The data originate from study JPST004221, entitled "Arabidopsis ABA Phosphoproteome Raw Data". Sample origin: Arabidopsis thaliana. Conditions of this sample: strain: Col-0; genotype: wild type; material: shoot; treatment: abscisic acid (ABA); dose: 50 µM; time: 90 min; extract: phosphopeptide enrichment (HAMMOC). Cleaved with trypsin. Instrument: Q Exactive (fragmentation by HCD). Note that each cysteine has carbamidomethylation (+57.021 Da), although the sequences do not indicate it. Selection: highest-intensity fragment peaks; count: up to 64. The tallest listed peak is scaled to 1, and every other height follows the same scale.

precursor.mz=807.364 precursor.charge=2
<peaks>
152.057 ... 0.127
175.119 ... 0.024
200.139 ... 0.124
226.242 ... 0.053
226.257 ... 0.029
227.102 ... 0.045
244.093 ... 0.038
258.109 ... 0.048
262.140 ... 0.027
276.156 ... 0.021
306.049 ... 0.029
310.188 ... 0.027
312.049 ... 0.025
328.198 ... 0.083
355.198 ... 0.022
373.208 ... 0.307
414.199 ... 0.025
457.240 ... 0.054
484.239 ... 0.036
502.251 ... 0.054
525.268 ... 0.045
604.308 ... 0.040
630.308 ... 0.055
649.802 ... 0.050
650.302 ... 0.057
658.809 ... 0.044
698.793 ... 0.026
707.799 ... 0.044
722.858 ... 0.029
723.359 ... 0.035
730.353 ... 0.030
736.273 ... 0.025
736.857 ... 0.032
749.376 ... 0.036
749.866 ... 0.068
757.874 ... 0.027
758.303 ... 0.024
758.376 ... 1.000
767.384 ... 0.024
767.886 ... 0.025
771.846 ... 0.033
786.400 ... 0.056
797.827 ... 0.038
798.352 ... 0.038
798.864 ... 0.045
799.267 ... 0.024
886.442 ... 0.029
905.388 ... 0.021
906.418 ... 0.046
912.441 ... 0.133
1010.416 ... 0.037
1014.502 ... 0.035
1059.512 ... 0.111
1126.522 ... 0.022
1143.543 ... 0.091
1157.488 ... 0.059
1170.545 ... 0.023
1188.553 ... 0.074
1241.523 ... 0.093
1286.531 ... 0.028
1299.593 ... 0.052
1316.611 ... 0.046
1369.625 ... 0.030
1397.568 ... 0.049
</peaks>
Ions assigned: 276.156 = y2 +EK, 373.208 = y3 +P, 502.251 = y4 +E, 630.308 = y5 +Q, 786.400 = y7 +GV, 1010.416 = y9 +GS(ph), 1157.488 = y10 +F, 1286.531 = y11 +E, 707.799 = y12^2+ +Q, 771.846 = y13^2+ +K, 200.139 = b2 +AK, 328.198 = b3 +Q, 457.240 = b4 +E, 604.308 = b5 +F, 1241.523 = b11, 355.198 = y3-18, 484.239 = y4-18, 912.441 = y9-98, 1059.512 = y10-98, 1188.553 = y11-98, 1316.611 = y12-98, 1397.568 = y12-17, 658.809 = y12-98^2+, 698.793 = y12-18^2+, 722.858 = y13-98^2+, 310.188 = b3-18, 730.353 = b7-98, 886.442 = b9-98, 1014.502 = b10-98, 1143.543 = b11-98, 758.376 = precursor-98^2+, 798.352 = precursor-18^2+, 227.102 = internal EP, 258.109 = internal QE, 414.199 = internal GVQE, 723.359 = y13-98^2+ iso1
Interpretation: AKQEFGS(ph)GVQEPEK
Probability correct: 0.99
PTMs: phosphorylation on S7 | Chemical formula: C66H105N18O27P | Share of listed intensity explained: 74% | Cleavages seen: 10 of 13 | Observed mass: 1612.713 Da | Order not shown by the fragments: G6-S7, G8-V9, E13-K14